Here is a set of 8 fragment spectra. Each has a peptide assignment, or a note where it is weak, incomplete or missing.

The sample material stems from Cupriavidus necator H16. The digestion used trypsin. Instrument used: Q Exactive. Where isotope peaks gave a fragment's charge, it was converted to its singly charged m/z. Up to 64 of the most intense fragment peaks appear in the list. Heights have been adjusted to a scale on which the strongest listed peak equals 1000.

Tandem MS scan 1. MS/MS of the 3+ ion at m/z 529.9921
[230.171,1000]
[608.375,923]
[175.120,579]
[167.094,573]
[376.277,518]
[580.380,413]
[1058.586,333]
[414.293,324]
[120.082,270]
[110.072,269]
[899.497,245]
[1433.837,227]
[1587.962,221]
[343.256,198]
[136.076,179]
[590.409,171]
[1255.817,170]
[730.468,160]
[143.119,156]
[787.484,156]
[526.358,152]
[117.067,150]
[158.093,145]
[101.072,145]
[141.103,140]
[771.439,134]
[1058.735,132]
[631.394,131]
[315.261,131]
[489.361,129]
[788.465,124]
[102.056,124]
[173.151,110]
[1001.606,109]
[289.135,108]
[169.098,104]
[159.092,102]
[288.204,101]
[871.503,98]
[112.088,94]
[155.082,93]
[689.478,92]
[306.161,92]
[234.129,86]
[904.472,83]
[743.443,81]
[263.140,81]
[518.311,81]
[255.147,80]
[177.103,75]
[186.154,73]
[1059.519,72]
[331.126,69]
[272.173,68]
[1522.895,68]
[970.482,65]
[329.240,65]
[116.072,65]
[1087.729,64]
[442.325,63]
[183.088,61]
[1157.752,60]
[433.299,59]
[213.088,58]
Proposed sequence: (+229.16)-IAH(+57.02)YQVTLK(+229.16) (good, 90%)
Protein's organism: Cupriavidus necator | Precursor neutral mass: 1586.954 Da | Residues the ladder does not order: none
Peak labels:
[230.171,1000] [whole tag]
[608.375,923] [b3]
[175.120,579] [n/a]
[167.094,573] [n/a]
[376.277,518] [y1]
[580.380,413] [a3]
[1058.586,333] [n/a]
[414.293,324] [b2]
[120.082,270] [n/a]
[110.072,269] [immonium H]
[899.497,245] [b5]
[1433.837,227] [n/a]
[1587.962,221] [prec]
[343.256,198] [b1]
[136.076,179] [immonium Y]
[590.409,171] [y3]
[1255.817,170] [n/a]
[730.468,160] [n/a]
[143.119,156] [n/a]
[787.484,156] [n/a]
[526.358,152] [n/a]
[117.067,150] [n/a]
[158.093,145] [n/a]
[101.072,145] [immonium Q]
[141.103,140] [n/a]
[771.439,134] [b4]
[1058.735,132] [n/a]
[631.394,131] [n/a]
[315.261,131] [a1]
[489.361,129] [y2]
[788.465,124] [n/a]
[102.056,124] [n/a]
[173.151,110] [n/a]
[1001.606,109] [n/a]
[289.135,108] [n/a]
[169.098,104] [n/a]
[159.092,102] [n/a]
[288.204,101] [n/a]
[871.503,98] [a5]
[112.088,94] [n/a]
[155.082,93] [n/a]
[689.478,92] [y4]
[306.161,92] [n/a]
[234.129,86] [n/a]
[904.472,83] [n/a]
[743.443,81] [a4]
[263.140,81] [n/a]
[518.311,81] [n/a]
[255.147,80] [n/a]
[177.103,75] [n/a]
[186.154,73] [n/a]
[1059.519,72] [n/a]
[331.126,69] [n/a]
[272.173,68] [n/a]
[1522.895,68] [n/a]
[970.482,65] [n/a]
[329.240,65] [n/a]
[116.072,65] [n/a]
[1087.729,64] [n/a]
[442.325,63] [n/a]
[183.088,61] [n/a]
[1157.752,60] [n/a]
[433.299,59] [n/a]
[213.088,58] [n/a]

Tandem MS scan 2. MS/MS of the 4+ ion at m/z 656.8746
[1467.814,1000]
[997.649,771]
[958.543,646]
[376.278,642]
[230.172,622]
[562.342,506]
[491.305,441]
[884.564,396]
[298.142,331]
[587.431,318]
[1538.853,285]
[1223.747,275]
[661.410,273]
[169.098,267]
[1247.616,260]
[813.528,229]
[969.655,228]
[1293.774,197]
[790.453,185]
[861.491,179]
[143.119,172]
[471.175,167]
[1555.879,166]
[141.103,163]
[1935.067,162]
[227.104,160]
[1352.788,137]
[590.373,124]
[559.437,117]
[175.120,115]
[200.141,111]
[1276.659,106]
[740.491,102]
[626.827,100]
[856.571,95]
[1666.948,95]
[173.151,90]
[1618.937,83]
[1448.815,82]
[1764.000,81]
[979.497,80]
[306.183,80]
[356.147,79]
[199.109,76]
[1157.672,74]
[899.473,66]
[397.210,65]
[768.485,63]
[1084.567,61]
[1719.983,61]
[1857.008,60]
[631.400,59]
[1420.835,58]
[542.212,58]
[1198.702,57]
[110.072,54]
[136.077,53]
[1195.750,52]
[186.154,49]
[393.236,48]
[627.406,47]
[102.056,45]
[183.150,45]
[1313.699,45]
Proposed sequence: K(+229.16)PEALPEEDAK(+229.16)PAEVADK(+229.16) (tentative, 45%); else (+229.16)-KPEALPEEDAK(+229.16)PAEVADK(+229.16) (tentative, 40%)
The fragments leave the site open.
Protein's organism: Cupriavidus necator | Precursor neutral mass: 2623.469 Da
Peak labels under the best match:
[1467.814,1000] [n/a]
[997.649,771] [n/a]
[958.543,646] [y7]
[376.278,642] [y1]
[230.172,622] [whole tag]
[562.342,506] [y3]
[491.305,441] [y2]
[884.564,396] [n/a]
[298.142,331] [internal PEA]
[587.431,318] [n/a]
[1538.853,285] [n/a]
[1223.747,275] [n/a]
[661.410,273] [y4]
[169.098,267] [n/a]
[1247.616,260] [n/a]
[813.528,229] [n/a]
[969.655,228] [n/a]
[1293.774,197] [n/a]
[790.453,185] [y5]
[861.491,179] [y6]
[143.119,172] [n/a]
[471.175,167] [internal PEED]
[1555.879,166] [n/a]
[141.103,163] [n/a]
[1935.067,162] [n/a]
[227.104,160] [n/a]
[1352.788,137] [n/a]
[590.373,124] [n/a]
[559.437,117] [n/a]
[175.120,115] [n/a]
[200.141,111] [n/a]
[1276.659,106] [n/a]
[740.491,102] [a5]
[626.827,100] [n/a]
[856.571,95] [n/a]
[1666.948,95] [b11]
[173.151,90] [n/a]
[1618.937,83] [n/a]
[1448.815,82] [n/a]
[1764.000,81] [b12]
[979.497,80] [n/a]
[306.183,80] [n/a]
[356.147,79] [internal PEE]
[199.109,76] [n/a]
[1157.672,74] [n/a]
[899.473,66] [internal PEEDAK(+229.16)]
[397.210,65] [internal PAEV]
[768.485,63] [b5]
[1084.567,61] [n/a]
[1719.983,61] [n/a]
[1857.008,60] [y13]
[631.400,59] [n/a]
[1420.835,58] [n/a]
[542.212,58] [internal PEEDA]
[1198.702,57] [n/a]
[110.072,54] [n/a]
[136.077,53] [n/a]
[1195.750,52] [n/a]
[186.154,49] [n/a]
[393.236,48] [n/a]
[627.406,47] [n/a]
[102.056,45] [immonium E]
[183.150,45] [n/a]
[1313.699,45] [n/a]

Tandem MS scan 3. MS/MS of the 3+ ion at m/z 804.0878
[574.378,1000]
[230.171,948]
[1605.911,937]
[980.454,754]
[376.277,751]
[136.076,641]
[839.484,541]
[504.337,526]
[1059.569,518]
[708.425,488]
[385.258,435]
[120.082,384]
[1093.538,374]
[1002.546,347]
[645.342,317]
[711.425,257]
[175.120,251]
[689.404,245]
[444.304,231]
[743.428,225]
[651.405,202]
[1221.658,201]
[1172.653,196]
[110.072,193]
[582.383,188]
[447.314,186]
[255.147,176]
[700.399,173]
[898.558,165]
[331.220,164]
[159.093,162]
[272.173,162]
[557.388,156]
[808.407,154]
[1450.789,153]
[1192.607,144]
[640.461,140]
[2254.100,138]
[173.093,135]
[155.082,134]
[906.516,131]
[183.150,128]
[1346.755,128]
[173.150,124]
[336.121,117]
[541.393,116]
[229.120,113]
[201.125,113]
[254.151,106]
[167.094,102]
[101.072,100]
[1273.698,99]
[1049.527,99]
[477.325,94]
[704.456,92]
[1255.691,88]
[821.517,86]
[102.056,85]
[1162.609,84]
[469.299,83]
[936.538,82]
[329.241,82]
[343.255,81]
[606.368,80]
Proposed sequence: (+229.16)-AASGEYGDLVEMGVLDPTK(+229.16) (firm, 99%)
Protein's organism: Cupriavidus necator | Precursor neutral mass: 2409.242 Da | Residues the ladder does not order: A1-E5, G7-D8, E11-L15
Peak labels:
[574.378,1000] [y3]
[230.171,948] [whole tag]
[1605.911,937] [n/a]
[980.454,754] [b8]
[376.277,751] [y1]
[136.076,641] [immonium Y]
[839.484,541] [n/a]
[504.337,526] [n/a]
[1059.569,518] [n/a]
[708.425,488] [n/a]
[385.258,435] [n/a]
[120.082,384] [n/a]
[1093.538,374] [b9]
[1002.546,347] [n/a]
[645.342,317] [b5]
[711.425,257] [n/a]
[175.120,251] [n/a]
[689.404,245] [y4]
[444.304,231] [n/a]
[743.428,225] [n/a]
[651.405,202] [n/a]
[1221.658,201] [n/a]
[1172.653,196] [n/a]
[110.072,193] [n/a]
[582.383,188] [n/a]
[447.314,186] [n/a]
[255.147,176] [n/a]
[700.399,173] [n/a]
[898.558,165] [n/a]
[331.220,164] [n/a]
[159.093,162] [n/a]
[272.173,162] [n/a]
[557.388,156] [n/a]
[808.407,154] [b6]
[1450.789,153] [n/a]
[1192.607,144] [b10]
[640.461,140] [n/a]
[2254.100,138] [n/a]
[173.093,135] [n/a]
[155.082,134] [n/a]
[906.516,131] [n/a]
[183.150,128] [n/a]
[1346.755,128] [n/a]
[173.150,124] [n/a]
[336.121,117] [internal YGD]
[541.393,116] [n/a]
[229.120,113] [n/a]
[201.125,113] [n/a]
[254.151,106] [n/a]
[167.094,102] [n/a]
[101.072,100] [n/a]
[1273.698,99] [n/a]
[1049.527,99] [n/a]
[477.325,94] [y2]
[704.456,92] [n/a]
[1255.691,88] [n/a]
[821.517,86] [n/a]
[102.056,85] [immonium E]
[1162.609,84] [n/a]
[469.299,83] [n/a]
[936.538,82] [n/a]
[329.241,82] [n/a]
[343.255,81] [n/a]
[606.368,80] [n/a]

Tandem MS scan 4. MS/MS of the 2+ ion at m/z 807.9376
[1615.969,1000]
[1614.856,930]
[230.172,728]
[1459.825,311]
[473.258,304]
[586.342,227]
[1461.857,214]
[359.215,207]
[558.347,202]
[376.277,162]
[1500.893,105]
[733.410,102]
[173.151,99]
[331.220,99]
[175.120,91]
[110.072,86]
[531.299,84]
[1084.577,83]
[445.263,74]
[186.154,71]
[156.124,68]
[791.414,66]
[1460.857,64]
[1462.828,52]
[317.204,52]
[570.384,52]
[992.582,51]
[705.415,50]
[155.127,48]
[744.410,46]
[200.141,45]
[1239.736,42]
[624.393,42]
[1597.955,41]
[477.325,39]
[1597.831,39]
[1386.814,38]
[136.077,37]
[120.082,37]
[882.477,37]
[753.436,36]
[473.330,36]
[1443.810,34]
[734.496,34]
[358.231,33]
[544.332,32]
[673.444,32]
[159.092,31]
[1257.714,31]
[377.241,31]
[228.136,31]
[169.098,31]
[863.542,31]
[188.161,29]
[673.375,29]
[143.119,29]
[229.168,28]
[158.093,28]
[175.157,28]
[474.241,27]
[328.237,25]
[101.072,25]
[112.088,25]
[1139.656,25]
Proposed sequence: (+229.16)-SVDAAAIVMGTHGR picked at isotope +1 (tentative, 45%)
Precursor neutral mass: 1613.861 Da (M+1 peak)
Peak labels:
[1615.969,1000] [n/a]
[1614.856,930] [n/a]
[230.172,728] [whole tag]
[1459.825,311] [n/a]
[473.258,304] [n/a]
[586.342,227] [n/a]
[1461.857,214] [n/a]
[359.215,207] [n/a]
[558.347,202] [n/a]
[376.277,162] [n/a]
[1500.893,105] [n/a]
[733.410,102] [n/a]
[173.151,99] [n/a]
[331.220,99] [n/a]
[175.120,91] [y1]
[110.072,86] [immonium H]
[531.299,84] [b3]
[1084.577,83] [n/a]
[445.263,74] [n/a]
[186.154,71] [n/a]
[156.124,68] [n/a]
[791.414,66] [n/a]
[1460.857,64] [n/a]
[1462.828,52] [n/a]
[317.204,52] [b1]
[570.384,52] [n/a]
[992.582,51] [n/a]
[705.415,50] [n/a]
[155.127,48] [n/a]
[744.410,46] [b6]
[200.141,45] [n/a]
[1239.736,42] [n/a]
[624.393,42] [n/a]
[1597.955,41] [n/a]
[477.325,39] [n/a]
[1597.831,39] [n/a]
[1386.814,38] [n/a]
[136.077,37] [n/a]
[120.082,37] [n/a]
[882.477,37] [n/a]
[753.436,36] [n/a]
[473.330,36] [n/a]
[1443.810,34] [n/a]
[734.496,34] [n/a]
[358.231,33] [n/a]
[544.332,32] [n/a]
[673.444,32] [n/a]
[159.092,31] [n/a]
[1257.714,31] [n/a]
[377.241,31] [n/a]
[228.136,31] [n/a]
[169.098,31] [n/a]
[863.542,31] [n/a]
[188.161,29] [n/a]
[673.375,29] [b5]
[143.119,29] [n/a]
[229.168,28] [n/a]
[158.093,28] [y1-NH3]
[175.157,28] [n/a]
[474.241,27] [n/a]
[328.237,25] [n/a]
[101.072,25] [n/a]
[112.088,25] [immonium R-NH3]
[1139.656,25] [n/a]

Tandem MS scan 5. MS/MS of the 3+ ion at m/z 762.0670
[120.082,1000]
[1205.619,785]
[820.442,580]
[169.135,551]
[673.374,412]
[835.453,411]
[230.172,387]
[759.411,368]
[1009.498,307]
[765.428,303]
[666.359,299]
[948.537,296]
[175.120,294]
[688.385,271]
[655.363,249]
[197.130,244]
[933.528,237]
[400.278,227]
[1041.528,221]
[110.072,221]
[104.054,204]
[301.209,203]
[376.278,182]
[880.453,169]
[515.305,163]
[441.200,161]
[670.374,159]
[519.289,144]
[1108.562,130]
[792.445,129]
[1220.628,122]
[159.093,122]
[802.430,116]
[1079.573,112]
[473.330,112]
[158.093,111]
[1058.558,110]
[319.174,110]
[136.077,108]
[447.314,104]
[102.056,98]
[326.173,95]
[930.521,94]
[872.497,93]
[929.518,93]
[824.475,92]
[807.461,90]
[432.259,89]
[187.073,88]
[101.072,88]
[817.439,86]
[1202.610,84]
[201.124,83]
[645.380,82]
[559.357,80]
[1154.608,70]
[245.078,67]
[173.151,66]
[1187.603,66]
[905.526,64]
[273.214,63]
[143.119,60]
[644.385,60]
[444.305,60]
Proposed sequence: (+229.16)-TLAEDIGEALGC(+57.02)GAHLTGLR picked at isotope +1 (good, 90%)
Protein's organism: Cupriavidus necator | Precursor neutral mass: 2283.179 Da (M+1 peak) | Residues the ladder does not order: T1-L2, A3-E4, G11-C12, G13-H15, L16-L19
Peak labels:
[120.082,1000] [n/a]
[1205.619,785] [n/a]
[820.442,580] [n/a]
[169.135,551] [n/a]
[673.374,412] [n/a]
[835.453,411] [n/a]
[230.172,387] [whole tag]
[759.411,368] [b5]
[1009.498,307] [n/a]
[765.428,303] [n/a]
[666.359,299] [n/a]
[948.537,296] [n/a]
[175.120,294] [y1]
[688.385,271] [n/a]
[655.363,249] [n/a]
[197.130,244] [n/a]
[933.528,237] [n/a]
[400.278,227] [n/a]
[1041.528,221] [y10]
[110.072,221] [immonium H]
[104.054,204] [n/a]
[301.209,203] [n/a]
[376.278,182] [n/a]
[880.453,169] [n/a]
[515.305,163] [n/a]
[441.200,161] [n/a]
[670.374,159] [n/a]
[519.289,144] [n/a]
[1108.562,130] [n/a]
[792.445,129] [n/a]
[1220.628,122] [n/a]
[159.093,122] [n/a]
[802.430,116] [n/a]
[1079.573,112] [n/a]
[473.330,112] [n/a]
[158.093,111] [y1-NH3]
[1058.558,110] [b8]
[319.174,110] [n/a]
[136.077,108] [n/a]
[447.314,104] [n/a]
[102.056,98] [immonium E]
[326.173,95] [n/a]
[930.521,94] [b7 13C]
[872.497,93] [b6]
[929.518,93] [b7]
[824.475,92] [y8]
[807.461,90] [n/a]
[432.259,89] [n/a]
[187.073,88] [n/a]
[101.072,88] [n/a]
[817.439,86] [n/a]
[1202.610,84] [n/a]
[201.124,83] [n/a]
[645.380,82] [n/a]
[559.357,80] [y5]
[1154.608,70] [y11]
[245.078,67] [n/a]
[173.151,66] [n/a]
[1187.603,66] [n/a]
[905.526,64] [n/a]
[273.214,63] [n/a]
[143.119,60] [n/a]
[644.385,60] [b4]
[444.305,60] [b2]

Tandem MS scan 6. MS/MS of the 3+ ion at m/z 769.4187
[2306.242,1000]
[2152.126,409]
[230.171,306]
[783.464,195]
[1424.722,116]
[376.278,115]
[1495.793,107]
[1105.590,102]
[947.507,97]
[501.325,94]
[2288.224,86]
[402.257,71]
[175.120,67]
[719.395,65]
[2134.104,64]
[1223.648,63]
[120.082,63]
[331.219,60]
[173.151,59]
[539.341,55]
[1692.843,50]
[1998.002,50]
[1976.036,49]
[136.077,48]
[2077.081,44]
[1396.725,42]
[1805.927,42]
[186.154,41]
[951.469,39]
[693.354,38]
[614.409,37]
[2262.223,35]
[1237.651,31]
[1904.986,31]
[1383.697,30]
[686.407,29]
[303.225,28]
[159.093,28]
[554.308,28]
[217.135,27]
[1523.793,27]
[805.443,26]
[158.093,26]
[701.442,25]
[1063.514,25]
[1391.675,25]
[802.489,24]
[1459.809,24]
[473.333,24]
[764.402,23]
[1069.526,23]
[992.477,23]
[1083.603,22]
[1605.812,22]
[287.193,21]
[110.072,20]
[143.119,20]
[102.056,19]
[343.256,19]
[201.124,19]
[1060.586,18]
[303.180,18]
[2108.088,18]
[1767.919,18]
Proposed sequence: (+229.16)-TAVISTINGDSNVPFYK(+229.16) with a sodium ion in place of a proton (+21.982 Da); the site is not settled (good, 90%)
Precursor neutral mass: 2305.234 Da
Peak labels:
[2306.242,1000] [prec]
[2152.126,409] [n/a]
[230.171,306] [whole tag]
[783.464,195] [y4]
[1424.722,116] [b12]
[376.278,115] [y1]
[1495.793,107] [a13]
[1105.590,102] [n/a]
[947.507,97] [n/a]
[501.325,94] [b3]
[2288.224,86] [n/a]
[402.257,71] [b2]
[175.120,67] [n/a]
[719.395,65] [n/a]
[2134.104,64] [n/a]
[1223.648,63] [b10]
[120.082,63] [immonium F]
[331.219,60] [b1]
[173.151,59] [n/a]
[539.341,55] [y2]
[1692.843,50] [y13]
[1998.002,50] [n/a]
[1976.036,49] [y16]
[136.077,48] [immonium Y]
[2077.081,44] [n/a]
[1396.725,42] [a12]
[1805.927,42] [y14]
[186.154,41] [n/a]
[951.469,39] [n/a]
[693.354,38] [n/a]
[614.409,37] [b4]
[2262.223,35] [n/a]
[1237.651,31] [n/a]
[1904.986,31] [y15]
[1383.697,30] [n/a]
[686.407,29] [y3]
[303.225,28] [a1]
[159.093,28] [n/a]
[554.308,28] [n/a]
[217.135,27] [n/a]
[1523.793,27] [b13]
[805.443,26] [n/a]
[158.093,26] [n/a]
[701.442,25] [b5]
[1063.514,25] [n/a]
[1391.675,25] [y10]
[802.489,24] [b6]
[1459.809,24] [n/a]
[473.333,24] [a3]
[764.402,23] [n/a]
[1069.526,23] [n/a]
[992.477,23] [n/a]
[1083.603,22] [y7]
[1605.812,22] [y12]
[287.193,21] [n/a]
[110.072,20] [n/a]
[143.119,20] [n/a]
[102.056,19] [n/a]
[343.256,19] [n/a]
[201.124,19] [n/a]
[1060.586,18] [n/a]
[303.180,18] [n/a]
[2108.088,18] [n/a]
[1767.919,18] [b15]

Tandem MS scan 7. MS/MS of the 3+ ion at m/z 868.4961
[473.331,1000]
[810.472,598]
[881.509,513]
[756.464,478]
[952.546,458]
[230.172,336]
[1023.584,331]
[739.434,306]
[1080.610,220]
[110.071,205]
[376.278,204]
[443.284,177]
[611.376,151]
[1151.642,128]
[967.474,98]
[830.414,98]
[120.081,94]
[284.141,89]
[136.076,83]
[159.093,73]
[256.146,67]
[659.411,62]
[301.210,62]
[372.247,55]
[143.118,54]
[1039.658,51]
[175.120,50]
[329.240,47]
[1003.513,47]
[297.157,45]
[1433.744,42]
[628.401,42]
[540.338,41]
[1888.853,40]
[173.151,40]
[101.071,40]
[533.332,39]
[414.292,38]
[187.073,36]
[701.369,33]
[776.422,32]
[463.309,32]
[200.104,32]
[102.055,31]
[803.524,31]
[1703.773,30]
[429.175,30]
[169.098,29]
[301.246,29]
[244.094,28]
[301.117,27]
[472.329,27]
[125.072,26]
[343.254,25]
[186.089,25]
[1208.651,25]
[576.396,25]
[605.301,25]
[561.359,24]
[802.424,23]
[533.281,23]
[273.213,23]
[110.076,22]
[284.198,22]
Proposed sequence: (+229.16)-AAAPAQAAAAGAGGGELGLLPWPK(+229.16) (firm, 99%)
Precursor neutral mass: 2602.466 Da | Residues the ladder does not order: G13-L17, G18-L20
Peak labels:
[473.331,1000] [y2]
[810.472,598] [b7]
[881.509,513] [b8]
[756.464,478] [y4]
[952.546,458] [b9]
[230.172,336] [whole tag]
[1023.584,331] [b10]
[739.434,306] [b6]
[1080.610,220] [b11]
[110.071,205] [n/a]
[376.278,204] [y1]
[443.284,177] [b3]
[611.376,151] [b5]
[1151.642,128] [b12]
[967.474,98] [n/a]
[830.414,98] [n/a]
[120.081,94] [n/a]
[284.141,89] [internal PW]
[136.076,83] [n/a]
[159.093,73] [immonium W]
[256.146,67] [internal PW-CO]
[659.411,62] [y3]
[301.210,62] [b1]
[372.247,55] [b2]
[143.118,54] [n/a]
[1039.658,51] [y7]
[175.120,50] [n/a]
[329.240,47] [n/a]
[1003.513,47] [n/a]
[297.157,45] [internal PAQ]
[1433.744,42] [b16-H2O]
[628.401,42] [n/a]
[540.338,41] [b4]
[1888.853,40] [n/a]
[173.151,40] [n/a]
[101.071,40] [immonium Q]
[533.332,39] [n/a]
[414.292,38] [n/a]
[187.073,36] [internal GE]
[701.369,33] [n/a]
[776.422,32] [n/a]
[463.309,32] [n/a]
[200.104,32] [internal AQ]
[102.055,31] [immonium E]
[803.524,31] [n/a]
[1703.773,30] [n/a]
[429.175,30] [n/a]
[169.098,29] [internal AP]
[301.246,29] [n/a]
[244.094,28] [internal GGE]
[301.117,27] [internal GGGE]
[472.329,27] [n/a]
[125.072,26] [n/a]
[343.254,25] [n/a]
[186.089,25] [internal GAG]
[1208.651,25] [n/a]
[576.396,25] [n/a]
[605.301,25] [n/a]
[561.359,24] [n/a]
[802.424,23] [n/a]
[533.281,23] [n/a]
[273.213,23] [a1]
[110.076,22] [n/a]
[284.198,22] [internal LGL]

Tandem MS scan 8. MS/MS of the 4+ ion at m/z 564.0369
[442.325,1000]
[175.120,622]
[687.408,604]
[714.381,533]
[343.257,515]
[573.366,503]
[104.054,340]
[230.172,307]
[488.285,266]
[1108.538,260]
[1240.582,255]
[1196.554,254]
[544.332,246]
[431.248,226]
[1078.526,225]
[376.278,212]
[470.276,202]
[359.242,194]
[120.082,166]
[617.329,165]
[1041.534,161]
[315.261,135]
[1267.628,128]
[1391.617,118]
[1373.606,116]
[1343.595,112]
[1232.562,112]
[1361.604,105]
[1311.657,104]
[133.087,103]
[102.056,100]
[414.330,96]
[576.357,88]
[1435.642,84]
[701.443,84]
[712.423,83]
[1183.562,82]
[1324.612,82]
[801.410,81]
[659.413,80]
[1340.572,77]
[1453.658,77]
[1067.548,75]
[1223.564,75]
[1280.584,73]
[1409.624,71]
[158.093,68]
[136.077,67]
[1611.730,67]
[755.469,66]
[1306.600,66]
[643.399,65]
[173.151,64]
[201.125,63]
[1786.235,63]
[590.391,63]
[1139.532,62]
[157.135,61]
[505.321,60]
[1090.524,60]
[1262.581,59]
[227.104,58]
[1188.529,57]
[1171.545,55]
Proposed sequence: (+229.16)-LVMNIETDGVISPEEAIR and a calcium ion in place of two protons (+37.947 Da), position not fixed by the fragments (good, 90%)
Protein's organism: Cupriavidus necator | Precursor neutral mass: 2252.118 Da
Peak labels:
[442.325,1000] [b2]
[175.120,622] [y1]
[687.408,604] [b4]
[714.381,533] [y6]
[343.257,515] [b1]
[573.366,503] [b3]
[104.054,340] [immonium M]
[230.172,307] [whole tag]
[488.285,266] [y4]
[1108.538,260] [n/a]
[1240.582,255] [b9]
[1196.554,254] [n/a]
[544.332,246] [n/a]
[431.248,226] [n/a]
[1078.526,225] [n/a]
[376.278,212] [n/a]
[470.276,202] [y4-H2O]
[359.242,194] [y3]
[120.082,166] [n/a]
[617.329,165] [y5]
[1041.534,161] [n/a]
[315.261,135] [a1]
[1267.628,128] [n/a]
[1391.617,118] [n/a]
[1373.606,116] [n/a]
[1343.595,112] [n/a]
[1232.562,112] [n/a]
[1361.604,105] [n/a]
[1311.657,104] [n/a]
[133.087,103] [n/a]
[102.056,100] [immonium E]
[414.330,96] [a2]
[576.357,88] [n/a]
[1435.642,84] [y13-H2O]
[701.443,84] [n/a]
[712.423,83] [n/a]
[1183.562,82] [b8]
[1324.612,82] [y12]
[801.410,81] [y7]
[659.413,80] [a4]
[1340.572,77] [n/a]
[1453.658,77] [y13]
[1067.548,75] [n/a]
[1223.564,75] [y11]
[1280.584,73] [n/a]
[1409.624,71] [n/a]
[158.093,68] [y1-NH3]
[136.077,67] [n/a]
[1611.730,67] [n/a]
[755.469,66] [n/a]
[1306.600,66] [y12-H2O]
[643.399,65] [n/a]
[173.151,64] [n/a]
[201.125,63] [internal IS]
[1786.235,63] [n/a]
[590.391,63] [n/a]
[1139.532,62] [n/a]
[157.135,61] [n/a]
[505.321,60] [n/a]
[1090.524,60] [n/a]
[1262.581,59] [n/a]
[227.104,58] [internal PE]
[1188.529,57] [n/a]
[1171.545,55] [n/a]